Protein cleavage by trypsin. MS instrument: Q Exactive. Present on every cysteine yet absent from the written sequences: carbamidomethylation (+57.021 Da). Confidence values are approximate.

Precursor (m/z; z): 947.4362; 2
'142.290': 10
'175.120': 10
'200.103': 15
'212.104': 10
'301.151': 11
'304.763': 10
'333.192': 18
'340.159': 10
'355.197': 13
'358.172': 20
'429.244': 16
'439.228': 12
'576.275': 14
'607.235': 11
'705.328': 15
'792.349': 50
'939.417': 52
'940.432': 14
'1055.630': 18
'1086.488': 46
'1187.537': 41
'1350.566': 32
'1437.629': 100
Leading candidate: AGATGVSYTFFSEQDWK (99%)
Chemical formula: C87H120N20O28
Backbone bonds with an ion: 10 of 16
Measured neutral mass: 1892.858 Da
Residues whose order the peaks leave open: A1-A3, S7-Y8, S12-E13, Q14-D15, W16-K17
What each peak is:
m/z 200.10: b(3)
m/z 301.15: b(4)
m/z 333.19: y(2)
m/z 340.16: b(5)-18
m/z 358.17: b(5)
m/z 439.23: b(6)-18
m/z 576.28: y(4)
m/z 792.35: y(6)
m/z 939.42: y(7)
m/z 1086.49: y(8)
m/z 1187.54: y(9)
m/z 1437.63: y(11)